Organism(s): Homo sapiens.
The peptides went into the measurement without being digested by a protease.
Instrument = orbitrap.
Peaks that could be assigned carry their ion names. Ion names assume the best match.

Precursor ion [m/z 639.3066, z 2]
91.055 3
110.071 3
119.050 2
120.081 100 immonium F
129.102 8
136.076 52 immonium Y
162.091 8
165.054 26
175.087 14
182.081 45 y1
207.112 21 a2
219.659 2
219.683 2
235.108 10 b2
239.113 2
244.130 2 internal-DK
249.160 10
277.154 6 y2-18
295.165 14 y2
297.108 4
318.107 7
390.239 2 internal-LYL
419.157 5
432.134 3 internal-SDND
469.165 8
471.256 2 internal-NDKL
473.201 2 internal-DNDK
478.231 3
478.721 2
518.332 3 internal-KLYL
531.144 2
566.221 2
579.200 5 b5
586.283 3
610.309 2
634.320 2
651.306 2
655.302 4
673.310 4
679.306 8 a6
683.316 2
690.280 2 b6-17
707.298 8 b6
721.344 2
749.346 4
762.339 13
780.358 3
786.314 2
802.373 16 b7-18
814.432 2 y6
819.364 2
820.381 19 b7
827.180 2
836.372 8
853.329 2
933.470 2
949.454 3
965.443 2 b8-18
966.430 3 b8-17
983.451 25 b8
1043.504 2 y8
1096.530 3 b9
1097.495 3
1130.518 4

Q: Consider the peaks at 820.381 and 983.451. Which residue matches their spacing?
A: The residue matching the gap of 163.070 is tyrosine (Y), residue mass 163.063.

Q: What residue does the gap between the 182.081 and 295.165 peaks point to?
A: The observed gap, 113.084, agrees with the residue mass of leucine or isoleucine (L/I), 113.084.

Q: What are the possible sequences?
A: {"FSDNDKLYLY": "99%"}

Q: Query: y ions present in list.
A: y1, y2, y6 and y8.

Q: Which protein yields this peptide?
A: DNA-binding protein RFX5 (RFX5, P48382), residues 56 to 65.

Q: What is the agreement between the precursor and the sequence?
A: The calculated m/z is 639.3061, so the error is +0.8 ppm.

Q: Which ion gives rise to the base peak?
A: At m/z 120.081: immonium F, corresponding to the immonium ion of phenylalanine.